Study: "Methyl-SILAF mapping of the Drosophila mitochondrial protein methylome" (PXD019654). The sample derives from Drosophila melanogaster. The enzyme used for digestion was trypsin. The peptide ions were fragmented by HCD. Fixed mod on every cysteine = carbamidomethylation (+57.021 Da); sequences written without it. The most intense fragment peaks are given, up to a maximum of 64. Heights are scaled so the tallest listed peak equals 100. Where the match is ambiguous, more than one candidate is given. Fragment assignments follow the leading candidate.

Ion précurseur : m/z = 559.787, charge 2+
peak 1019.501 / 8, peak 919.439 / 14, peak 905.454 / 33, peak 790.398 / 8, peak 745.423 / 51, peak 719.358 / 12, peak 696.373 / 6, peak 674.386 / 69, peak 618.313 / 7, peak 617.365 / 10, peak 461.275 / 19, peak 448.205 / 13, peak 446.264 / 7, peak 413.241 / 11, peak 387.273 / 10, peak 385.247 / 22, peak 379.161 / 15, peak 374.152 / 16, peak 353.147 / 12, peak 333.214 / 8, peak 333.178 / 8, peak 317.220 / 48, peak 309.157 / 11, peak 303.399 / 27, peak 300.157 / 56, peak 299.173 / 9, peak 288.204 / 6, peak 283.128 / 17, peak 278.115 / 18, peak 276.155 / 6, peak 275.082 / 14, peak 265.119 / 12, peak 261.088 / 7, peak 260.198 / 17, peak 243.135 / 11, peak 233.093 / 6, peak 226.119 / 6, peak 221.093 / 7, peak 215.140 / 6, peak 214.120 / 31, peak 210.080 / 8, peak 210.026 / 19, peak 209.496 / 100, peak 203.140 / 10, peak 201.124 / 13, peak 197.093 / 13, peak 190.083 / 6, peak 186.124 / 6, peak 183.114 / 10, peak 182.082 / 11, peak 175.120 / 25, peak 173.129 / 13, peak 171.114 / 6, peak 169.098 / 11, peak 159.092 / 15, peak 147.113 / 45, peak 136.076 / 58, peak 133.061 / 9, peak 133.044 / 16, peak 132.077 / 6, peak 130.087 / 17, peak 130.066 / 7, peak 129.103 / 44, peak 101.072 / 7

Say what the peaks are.
147.113 (y1 +K); 333.214 (y3 +SV); 461.275 (y5 +GA); 617.365 (y7 +GV); 674.386 (y8 +G); 745.423 (y9 +A); 905.454 (y10 +C); 1019.501 (y11 +N); 214.120 (b2 +VN); 374.152 (b3 +C); 129.103 (y1-H2O); 130.087 (y1-NH3); 197.093 (b2-NH3); 186.124 (a2); 133.044 (imm(C(cam)))

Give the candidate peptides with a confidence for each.
VNCAGGVGASVK, 99%

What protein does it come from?
AT02348p (UQCR-C2, Q9VV75), residues 302 to 313.